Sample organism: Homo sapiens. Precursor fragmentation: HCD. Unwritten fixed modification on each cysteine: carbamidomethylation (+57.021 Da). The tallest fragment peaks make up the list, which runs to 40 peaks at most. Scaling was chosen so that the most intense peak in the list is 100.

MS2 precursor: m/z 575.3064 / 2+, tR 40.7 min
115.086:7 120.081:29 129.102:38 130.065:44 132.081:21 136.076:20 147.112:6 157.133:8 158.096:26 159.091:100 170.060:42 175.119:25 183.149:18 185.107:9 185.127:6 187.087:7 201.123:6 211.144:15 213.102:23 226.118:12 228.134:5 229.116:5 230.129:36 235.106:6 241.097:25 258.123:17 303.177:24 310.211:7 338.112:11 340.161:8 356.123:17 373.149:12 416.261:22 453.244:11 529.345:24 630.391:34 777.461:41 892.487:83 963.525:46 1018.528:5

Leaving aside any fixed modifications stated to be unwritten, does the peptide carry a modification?
Nope.

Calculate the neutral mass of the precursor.
1148.598 Da [(m/z − 1.00728) × 2].

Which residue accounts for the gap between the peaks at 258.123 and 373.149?
Here the gap is 115.026, a match for aspartate (D) with its residue mass of 115.027.

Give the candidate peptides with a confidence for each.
{"WADFTLLGAR": "almost certain"}

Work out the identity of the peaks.
m/z 120.08: immonium F
m/z 159.09: immonium W
m/z 175.12: y1
m/z 230.13: a2
m/z 258.12: b2
m/z 303.18: y3
m/z 373.15: b3
m/z 416.26: y4
m/z 529.35: y5
m/z 630.39: y6
m/z 777.46: y7
m/z 892.49: y8
m/z 963.53: y9

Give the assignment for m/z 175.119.
The peak at m/z 175.119 is y1: the last residue (R), charge 1+.

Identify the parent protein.
Osteoclast-associated immunoglobulin-like receptor (OSCAR, Q8IYS5), residues 179 to 188.

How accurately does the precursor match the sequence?
By calculation the m/z is 575.3062, which means an error of +0.4 ppm.

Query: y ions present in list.
y1, y3, y4, y5, y6, y7, y8 and y9.